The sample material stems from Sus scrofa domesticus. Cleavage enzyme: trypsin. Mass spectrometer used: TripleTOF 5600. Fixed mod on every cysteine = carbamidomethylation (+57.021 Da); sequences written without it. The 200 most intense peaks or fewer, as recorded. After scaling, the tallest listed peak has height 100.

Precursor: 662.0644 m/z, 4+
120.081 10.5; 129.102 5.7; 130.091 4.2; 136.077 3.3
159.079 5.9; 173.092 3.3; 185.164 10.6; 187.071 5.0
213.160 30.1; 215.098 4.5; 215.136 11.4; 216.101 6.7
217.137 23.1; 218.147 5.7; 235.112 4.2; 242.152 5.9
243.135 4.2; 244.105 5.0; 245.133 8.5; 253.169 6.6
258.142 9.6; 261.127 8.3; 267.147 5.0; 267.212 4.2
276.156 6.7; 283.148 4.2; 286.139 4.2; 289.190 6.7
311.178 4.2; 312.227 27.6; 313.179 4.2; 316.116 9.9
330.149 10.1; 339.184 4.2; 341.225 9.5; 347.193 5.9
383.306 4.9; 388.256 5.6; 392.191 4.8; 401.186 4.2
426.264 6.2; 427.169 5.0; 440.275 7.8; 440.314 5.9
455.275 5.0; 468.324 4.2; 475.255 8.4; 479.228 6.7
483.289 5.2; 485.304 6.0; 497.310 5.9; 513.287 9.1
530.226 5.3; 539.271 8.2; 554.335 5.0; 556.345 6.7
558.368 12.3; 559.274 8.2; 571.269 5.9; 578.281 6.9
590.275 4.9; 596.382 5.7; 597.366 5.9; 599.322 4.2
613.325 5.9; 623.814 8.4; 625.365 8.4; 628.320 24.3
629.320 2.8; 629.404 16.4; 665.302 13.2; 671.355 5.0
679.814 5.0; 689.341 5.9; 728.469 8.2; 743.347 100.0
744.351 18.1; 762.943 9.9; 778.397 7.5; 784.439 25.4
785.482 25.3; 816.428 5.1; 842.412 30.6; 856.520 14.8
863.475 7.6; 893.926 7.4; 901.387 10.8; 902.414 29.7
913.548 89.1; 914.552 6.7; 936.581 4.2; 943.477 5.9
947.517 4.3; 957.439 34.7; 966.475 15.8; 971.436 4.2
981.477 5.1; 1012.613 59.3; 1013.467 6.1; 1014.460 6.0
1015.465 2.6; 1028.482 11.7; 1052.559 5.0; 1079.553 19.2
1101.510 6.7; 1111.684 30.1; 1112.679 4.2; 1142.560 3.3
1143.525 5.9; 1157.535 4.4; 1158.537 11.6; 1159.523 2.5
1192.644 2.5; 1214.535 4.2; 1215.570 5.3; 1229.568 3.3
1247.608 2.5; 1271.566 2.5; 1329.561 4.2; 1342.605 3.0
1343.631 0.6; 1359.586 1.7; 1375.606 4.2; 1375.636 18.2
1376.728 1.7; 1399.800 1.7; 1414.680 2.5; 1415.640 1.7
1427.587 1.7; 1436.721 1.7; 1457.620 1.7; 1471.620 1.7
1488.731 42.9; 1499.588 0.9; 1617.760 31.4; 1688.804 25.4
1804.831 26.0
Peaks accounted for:
| m/z | ion |
|---|---|
| 276.156 | y2 +EK |
| 347.193 | y3 +A |
| 475.255 | y4 +Q |
| 590.275 | y5 +D |
| 559.274 | y9++ |
| 1375.636 | y11 +EE |
| 1488.731 | y12 +I |
| 1617.760 | y13 +E |
| 1688.804 | y14 +A |
| 902.414 | y15++ +D |
| 513.287 | b4 |
| 628.320 | b5 +D |
| 743.347 | b6 +D |
| 842.412 | b7 +V |
| 957.439 | b8 +D |
| 479.228 | b8++ |
| 1028.482 | b9 +A |
| 1157.535 | b10 +E |
| 129.102 | y1-H2O |
| 258.142 | y2-H2O |
| 1229.568 | y10-NH3 |
| 679.814 | y11-NH3++ |
| 253.169 | b2-NH3 |
| 286.139 | internal-VDA |
| 316.116 | internal-DAE |
| 629.320 | b5 iso1 |
| 744.351 | b6 iso1 |
Suggested sequence: LRGWDDVDAEIEEIREEDQAEK (0.99)
Modified residues: none
Molecular formula: C111H173N31O44
Monoisotopic mass: 2644.2253 Da
Explained intensity: 33%
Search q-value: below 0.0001
Precursor neutral mass: 2644.228 Da
Residues the ladder does not order: L1-W4, I14-E17, E21-K22